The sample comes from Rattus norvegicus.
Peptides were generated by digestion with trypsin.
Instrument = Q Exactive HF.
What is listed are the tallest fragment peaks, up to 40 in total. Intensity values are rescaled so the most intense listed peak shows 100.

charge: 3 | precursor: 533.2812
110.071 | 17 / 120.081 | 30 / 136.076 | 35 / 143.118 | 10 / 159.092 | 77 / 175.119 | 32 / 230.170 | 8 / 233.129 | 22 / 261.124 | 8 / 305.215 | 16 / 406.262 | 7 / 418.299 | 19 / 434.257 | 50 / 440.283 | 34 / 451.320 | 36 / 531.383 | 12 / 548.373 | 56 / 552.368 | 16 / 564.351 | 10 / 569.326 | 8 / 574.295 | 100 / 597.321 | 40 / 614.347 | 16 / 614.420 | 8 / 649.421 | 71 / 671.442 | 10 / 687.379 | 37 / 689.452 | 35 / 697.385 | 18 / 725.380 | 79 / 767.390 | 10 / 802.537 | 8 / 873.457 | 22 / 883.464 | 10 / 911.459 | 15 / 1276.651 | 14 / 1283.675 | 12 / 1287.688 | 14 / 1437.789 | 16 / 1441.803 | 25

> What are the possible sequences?
1. (tmtpro)-EYQWIGLNDR, probability 99%

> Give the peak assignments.
136.076	immonium Y
159.092	immonium W
175.119	y1
305.215	tag ion
406.262	a1
434.257	b1
569.326	a2
574.295	y5
597.321	b2
687.379	y6
697.385	a3
725.380	b3
873.457	y7
883.464	a4
911.459	b4

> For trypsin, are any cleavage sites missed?
Missed cleavages: none.

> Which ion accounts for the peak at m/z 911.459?
At m/z 911.459: b4, corresponding to the first 4 residues (EYQW), charge 1+.